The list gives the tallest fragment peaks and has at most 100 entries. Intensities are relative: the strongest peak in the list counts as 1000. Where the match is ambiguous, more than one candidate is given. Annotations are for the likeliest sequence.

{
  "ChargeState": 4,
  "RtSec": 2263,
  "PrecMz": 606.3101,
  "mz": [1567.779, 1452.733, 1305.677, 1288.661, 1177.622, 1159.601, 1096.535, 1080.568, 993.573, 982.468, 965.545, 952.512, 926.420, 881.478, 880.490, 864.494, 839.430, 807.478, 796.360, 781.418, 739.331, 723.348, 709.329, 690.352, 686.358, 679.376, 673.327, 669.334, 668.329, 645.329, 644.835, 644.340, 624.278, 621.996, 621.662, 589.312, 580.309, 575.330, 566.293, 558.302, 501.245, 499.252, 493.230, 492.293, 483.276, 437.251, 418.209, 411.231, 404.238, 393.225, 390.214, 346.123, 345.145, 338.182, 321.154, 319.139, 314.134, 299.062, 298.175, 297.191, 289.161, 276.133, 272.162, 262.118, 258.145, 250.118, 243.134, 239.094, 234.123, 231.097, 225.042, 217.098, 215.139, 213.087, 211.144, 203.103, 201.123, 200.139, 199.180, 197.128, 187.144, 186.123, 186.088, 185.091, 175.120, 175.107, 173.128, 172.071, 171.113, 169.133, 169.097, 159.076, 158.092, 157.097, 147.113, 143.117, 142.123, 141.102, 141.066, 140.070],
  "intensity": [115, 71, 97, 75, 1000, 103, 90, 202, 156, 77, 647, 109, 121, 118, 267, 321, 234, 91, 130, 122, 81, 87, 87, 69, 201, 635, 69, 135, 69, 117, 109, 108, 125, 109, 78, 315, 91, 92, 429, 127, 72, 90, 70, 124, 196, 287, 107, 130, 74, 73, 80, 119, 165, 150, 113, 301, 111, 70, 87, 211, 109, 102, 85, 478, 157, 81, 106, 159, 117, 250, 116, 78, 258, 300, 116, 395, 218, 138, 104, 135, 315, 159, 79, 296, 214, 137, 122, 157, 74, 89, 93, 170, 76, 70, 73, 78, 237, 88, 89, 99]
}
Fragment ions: 1177.622 y10, 965.545 y8, 679.376 y5, 262.118 internal NF, 566.293 y4, 203.103 internal TT, 864.494 y7, 589.312 y10++, 187.144 a2, 213.087 internal DP, 185.091 internal DP-CO, 437.251 y3, 215.139 b2, 231.097 internal TE, 175.120 y1, 297.191 internal PAK, 1080.568 y9, 686.358 internal PAKNFQ, 483.276 y8++, 159.076 internal TG, 186.123 internal GK, 338.182 y2, 200.139 internal AK, 175.107 internal TT-CO, 197.128 b2-H2O, 558.302 internal PAKNF, 346.123 internal TED, 234.123 internal NF-CO, 321.154 y2-NH3, 314.134 internal PDT, 621.996 y16+++ 13C, 644.835 y11-NH3++, 644.340 y11-H2O++, 243.134 internal IE, 1159.601 y10-H2O, 276.133 internal FQ, 1305.677 y11, 169.097 internal PA, 580.309 y10-H2O++, 807.478 y6, 499.252 internal PDTGK, 141.066 internal TG-H2O, 141.102 internal PA-CO, 298.175 b3-H2O, 390.214 internal KNF, 621.662 y16+++, 158.092 y1-NH3, 1288.661 y11-NH3, 404.238 y6++, 1452.733 y12
Peptide: ITTEDPAKNFQPDTGKIEVYR (prob. 0.99)
Formula: C107H168N28O36 | Mass error: -2.6 ppm | Intensity explained: 64% | Bonds covered: 14 of 20 | From protein: Pyruvate carboxylase (MMYC01_202948, A0A175WCZ7) | Protein's organism: Madurella mycetomatis | Observed mass: 2421.211 Da

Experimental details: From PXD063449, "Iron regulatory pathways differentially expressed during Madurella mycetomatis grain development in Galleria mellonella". The sample is from Madurella mycetomatis. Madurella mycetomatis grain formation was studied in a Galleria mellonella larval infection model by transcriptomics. Sample details: strain: MM55; material: mycelia; treatment: iron limitation; time: 7 days; medium: iron-deplete yeast nitrogen base with glucose and glutamine, pH 6.5; extract: SDS lysate, FASP tryptic digest. Digestion of the proteins employed trypsin. Setup: Q Exactive, HCD.